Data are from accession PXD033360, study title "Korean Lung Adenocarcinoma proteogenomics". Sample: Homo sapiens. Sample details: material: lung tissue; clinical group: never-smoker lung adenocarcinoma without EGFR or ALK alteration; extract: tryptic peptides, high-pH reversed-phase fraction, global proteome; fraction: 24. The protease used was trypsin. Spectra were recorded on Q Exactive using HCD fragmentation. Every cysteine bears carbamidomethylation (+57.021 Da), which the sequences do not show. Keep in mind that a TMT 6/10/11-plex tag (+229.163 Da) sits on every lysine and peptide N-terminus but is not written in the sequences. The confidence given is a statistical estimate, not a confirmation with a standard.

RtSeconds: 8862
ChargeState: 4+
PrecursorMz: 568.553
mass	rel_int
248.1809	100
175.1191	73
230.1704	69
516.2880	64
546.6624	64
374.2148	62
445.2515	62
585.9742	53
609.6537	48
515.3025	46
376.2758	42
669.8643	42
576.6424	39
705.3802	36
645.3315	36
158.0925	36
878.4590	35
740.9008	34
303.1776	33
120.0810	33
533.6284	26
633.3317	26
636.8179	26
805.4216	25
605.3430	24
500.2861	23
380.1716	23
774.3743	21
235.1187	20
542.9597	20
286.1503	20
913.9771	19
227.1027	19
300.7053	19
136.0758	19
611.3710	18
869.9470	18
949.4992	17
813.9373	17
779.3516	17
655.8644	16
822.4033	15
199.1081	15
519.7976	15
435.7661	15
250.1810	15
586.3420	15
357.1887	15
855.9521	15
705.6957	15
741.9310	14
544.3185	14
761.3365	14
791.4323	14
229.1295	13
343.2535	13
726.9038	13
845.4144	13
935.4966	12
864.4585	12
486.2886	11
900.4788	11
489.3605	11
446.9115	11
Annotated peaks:
175.1191: y1
230.1704: cleaved tag
516.2880: y6
374.2148: y4
445.2515: y5
585.9742: b13+++
609.6537: b14+++
669.8643: b9-NH3++
705.3802: b10-NH3++
645.3315: y7
158.0925: y1-NH3
878.4590: b13++
740.9008: b11-NH3++
303.1776: y3
633.3317: b15+++
636.8179: y13++
805.4216: b12-NH3++
605.3430: b8-NH3++
500.2861: b6++
774.3743: y8
542.9597: b12+++
286.1503: y3-NH3
913.9771: b14++
611.3710: b3-NH3
869.9470: b13-NH3++
949.4992: b15++
813.9373: b12++
822.4033: y16++
435.7661: b5++
250.1810: b2++
357.1887: y4-NH3
229.1295: y2-NH3
343.2535: b1
845.4144: y9
Matches:
1. LRELEEAREAAEEAAAGAR | 99%
Chemical formula: C91[13C]4H160N29[15N]O34
Monoisotopic mass: 2270.1818 Da
Share of listed intensity explained: 60%
Cleavages seen: 13 of 18
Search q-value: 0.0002
Source protein: KN motif and ankyrin repeat domain-containing protein 3 (KANK3, Q6NY19)
Residues: 376-394
Organism: Homo sapiens
Stretches of unproven order: L4-E5, A7-A10, G17-A18